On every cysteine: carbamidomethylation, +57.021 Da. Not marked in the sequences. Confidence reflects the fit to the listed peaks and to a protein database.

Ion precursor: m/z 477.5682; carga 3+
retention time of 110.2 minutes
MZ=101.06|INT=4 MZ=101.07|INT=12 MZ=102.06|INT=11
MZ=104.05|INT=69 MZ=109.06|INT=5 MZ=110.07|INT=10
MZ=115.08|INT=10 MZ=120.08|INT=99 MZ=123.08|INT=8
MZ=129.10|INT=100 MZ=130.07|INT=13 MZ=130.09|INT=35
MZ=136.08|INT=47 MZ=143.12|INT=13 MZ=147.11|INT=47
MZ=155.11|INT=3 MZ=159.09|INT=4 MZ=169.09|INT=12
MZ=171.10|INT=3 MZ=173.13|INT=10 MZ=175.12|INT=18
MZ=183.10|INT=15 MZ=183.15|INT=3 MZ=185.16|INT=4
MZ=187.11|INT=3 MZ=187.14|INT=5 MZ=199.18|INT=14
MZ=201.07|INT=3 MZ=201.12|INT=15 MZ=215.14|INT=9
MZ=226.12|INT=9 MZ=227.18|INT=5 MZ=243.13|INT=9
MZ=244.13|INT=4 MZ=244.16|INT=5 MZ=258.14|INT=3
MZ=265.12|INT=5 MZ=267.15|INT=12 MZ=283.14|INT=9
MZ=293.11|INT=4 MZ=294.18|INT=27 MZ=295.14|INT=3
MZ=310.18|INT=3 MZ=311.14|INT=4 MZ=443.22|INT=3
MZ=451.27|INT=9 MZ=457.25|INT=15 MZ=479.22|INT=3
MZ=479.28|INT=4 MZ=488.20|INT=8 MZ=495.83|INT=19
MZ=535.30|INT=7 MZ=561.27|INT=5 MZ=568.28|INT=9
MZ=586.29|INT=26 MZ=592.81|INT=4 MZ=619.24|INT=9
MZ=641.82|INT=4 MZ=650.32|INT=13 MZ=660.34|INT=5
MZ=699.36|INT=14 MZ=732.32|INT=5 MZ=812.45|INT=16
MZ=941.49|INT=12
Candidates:
* MDDKELIEYFK 0.99
PTMs: none
Formula: C65H99N13O21S
Theoretical neutral mass: 1429.6799 Da
Backbone bonds with an ion: 10 of 10
Source protein: Translation initiation factor eIF2B subunit alpha (EIF2B1, Q14232)
Position in protein: 1-11
Species: Homo sapiens
Measured neutral mass: 1429.683 Da
Stretches of unproven order: none
Identified fragments: 147.11 -> y1, 294.18 -> y2, 457.25 -> y3, 586.29 -> y4, 699.36 -> y5, 812.45 -> y6, 941.49 -> y7, 535.30 -> y8++, 592.81 -> y9++, 650.32 -> y10++, 619.24 -> b5, 732.32 -> b6, 129.10 -> y1-H2O, 130.09 -> y1-NH3, 568.28 -> y4-H2O, 641.82 -> y10-NH3++, 479.22 -> b8-NH3++, 199.18 -> int LI-CO, 215.14 -> int EL-CO, 227.18 -> int LI, 243.13 -> int EL, 244.13 -> int DK, 258.14 -> int KE, 265.12 -> int EY-CO, 283.14 -> int YF-CO, 293.11 -> int EY, 311.14 -> int YF, 488.20 -> int DDKE, 102.06 -> immonium E, 104.05 -> immonium M, 120.08 -> immonium F, 136.08 -> immonium Y

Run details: The sample material stems from Homo sapiens. The proteins underwent trypsin digestion. The technique used to fragment the peptides was HCD.